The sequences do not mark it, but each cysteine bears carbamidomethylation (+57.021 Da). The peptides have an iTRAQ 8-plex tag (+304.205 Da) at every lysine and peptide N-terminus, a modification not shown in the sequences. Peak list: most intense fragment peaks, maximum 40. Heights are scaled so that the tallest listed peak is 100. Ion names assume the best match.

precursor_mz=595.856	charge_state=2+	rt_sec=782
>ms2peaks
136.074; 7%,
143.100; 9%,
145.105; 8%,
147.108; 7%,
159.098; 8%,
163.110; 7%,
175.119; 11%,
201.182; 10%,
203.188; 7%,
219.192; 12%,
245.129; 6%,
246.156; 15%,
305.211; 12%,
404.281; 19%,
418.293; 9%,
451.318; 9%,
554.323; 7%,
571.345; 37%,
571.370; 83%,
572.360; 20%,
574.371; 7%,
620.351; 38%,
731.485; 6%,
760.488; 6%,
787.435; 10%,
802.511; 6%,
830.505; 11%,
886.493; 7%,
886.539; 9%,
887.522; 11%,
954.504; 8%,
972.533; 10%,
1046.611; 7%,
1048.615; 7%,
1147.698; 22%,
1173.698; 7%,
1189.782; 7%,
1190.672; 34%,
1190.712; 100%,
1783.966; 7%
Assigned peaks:
* 175.119 = y1
* 571.345 = y5
* 787.435 = y7
* 404.281 = b1
* 620.351 = b3
* 830.505 = b5
* 245.129 = y2-NH3
* 554.323 = y5-NH3
* 305.211 = whole tag
Interpretation: VTDPLVSR
Probability correct: 95%
PTMs: only the fixed ones | Chemical formula: C45[13C]7H91N14[15N]O16 | Monoisotopic mass: 1189.6973 Da | Matched intensity: 24% | Bond coverage: 4 of 7 | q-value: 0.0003 | Observed mass: 1189.697 Da | Order taken from the database: T2-D3, P4-L5, V6-S7

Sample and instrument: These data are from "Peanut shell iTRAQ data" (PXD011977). Species sampled: Arachis hypogaea. Experimental condition: run type: fraction series; material: shell; extract: high-pH reversed-phase peptide fraction; itraq channels: mixed treatment conditions. Protease used: trypsin. Spectrometer: TripleTOF 5600.